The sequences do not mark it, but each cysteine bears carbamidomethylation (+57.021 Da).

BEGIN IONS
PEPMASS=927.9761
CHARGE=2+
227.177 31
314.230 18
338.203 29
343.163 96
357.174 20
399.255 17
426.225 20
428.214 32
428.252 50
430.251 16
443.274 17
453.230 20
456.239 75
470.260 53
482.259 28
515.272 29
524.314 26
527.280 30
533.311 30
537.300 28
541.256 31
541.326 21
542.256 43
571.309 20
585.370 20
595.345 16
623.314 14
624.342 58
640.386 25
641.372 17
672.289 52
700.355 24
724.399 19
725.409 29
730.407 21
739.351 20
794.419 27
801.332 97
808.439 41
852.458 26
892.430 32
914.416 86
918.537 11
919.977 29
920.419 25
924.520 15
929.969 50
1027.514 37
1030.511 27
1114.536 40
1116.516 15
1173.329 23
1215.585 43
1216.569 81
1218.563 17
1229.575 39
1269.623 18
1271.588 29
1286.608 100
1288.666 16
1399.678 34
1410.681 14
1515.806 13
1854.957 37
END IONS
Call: VENLLATSLLEMDHNR (near certain)
Modifications: none
Elemental formula: C78H131N23O27S
Precursor mass error: +3.8 ppm
Explained intensity: 40%
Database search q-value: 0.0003
Precursor neutral mass: 1853.938 Da
Order taken from the database: V1-N3, H14-R16
Ion assignments: 1286.61 [y11], 801.33 [y6], 343.16 [b3], 914.42 [y7], 456.24 [b4], 470.26 [int. ENLL], 672.29 [y5], 428.25 [a4], 1215.59 [y10], 1114.54 [y9], 1027.51 [y8], 541.26 [y4], 700.36 [y12++], 426.23 [y3], 724.40 [b7-NH3], 924.52 [b9-NH3]

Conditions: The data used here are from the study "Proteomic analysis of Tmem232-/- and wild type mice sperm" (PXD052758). The sample originates from Mus musculus. Experimental condition: material: sperm from caudal epididymis; time: 8 weeks old; multiplexed genotypes: Tmem232 knockout and wild type. Enzymatic digestion was performed using trypsin. Run on timsTOF Pro. Processing: isotope clusters collapsed and converted to charge 1; other peaks left as measured.